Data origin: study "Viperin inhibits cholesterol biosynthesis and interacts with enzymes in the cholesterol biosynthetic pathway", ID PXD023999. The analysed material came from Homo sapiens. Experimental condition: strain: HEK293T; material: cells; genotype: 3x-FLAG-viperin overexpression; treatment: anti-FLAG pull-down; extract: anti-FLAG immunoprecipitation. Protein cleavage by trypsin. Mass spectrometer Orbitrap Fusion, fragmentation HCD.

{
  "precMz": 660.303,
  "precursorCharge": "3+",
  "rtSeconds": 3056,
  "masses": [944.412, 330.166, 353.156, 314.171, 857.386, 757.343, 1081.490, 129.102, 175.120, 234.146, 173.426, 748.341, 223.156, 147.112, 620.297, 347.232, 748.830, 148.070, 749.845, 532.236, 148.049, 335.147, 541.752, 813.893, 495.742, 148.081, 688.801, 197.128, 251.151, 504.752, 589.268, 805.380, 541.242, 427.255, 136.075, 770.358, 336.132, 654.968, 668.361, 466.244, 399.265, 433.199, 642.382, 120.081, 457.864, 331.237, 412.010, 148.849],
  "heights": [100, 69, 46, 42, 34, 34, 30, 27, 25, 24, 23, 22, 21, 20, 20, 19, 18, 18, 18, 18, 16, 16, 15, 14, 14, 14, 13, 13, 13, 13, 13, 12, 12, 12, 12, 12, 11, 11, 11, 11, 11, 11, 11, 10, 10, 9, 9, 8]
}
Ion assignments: 175.120 y1 +R; 770.358 y5; 857.386 y6 +S; 944.412 y7 +S; 1081.490 y8 +H; 541.242 y8^2; 688.801 y11^2 +TGH; 757.343 y12^2 +H; 813.893 y13^2 +I; 353.156 b3 +TNH; 466.244 b4 +I; 532.236 y8-H2O^2; 748.341 y12-H2O^2; 748.830 y12-NH3^2; 805.380 y13-NH3^2; 335.147 b3-H2O; 336.132 b3-NH3; 223.156 int. HI-CO; 251.151 int. HI; 433.199 int. HTGH; 120.081 immonium F
Rank 1: TNHIHTGHHSSMFWMR - secure, 99%
Modifications: none
Elemental formula: C86H123N29O22S2
Calculated monoisotopic mass: 1977.8839 Da
Share of listed intensity explained: 50%
Bonds covered: 8 of 15
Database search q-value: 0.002
Protein match: Protein arginine N-methyltransferase 5 (PRMT5, O14744)
Position in protein: 139-154
Taxon: Homo sapiens
Neutral mass: 1977.887 Da
Cleavage: one end was not made by the enzyme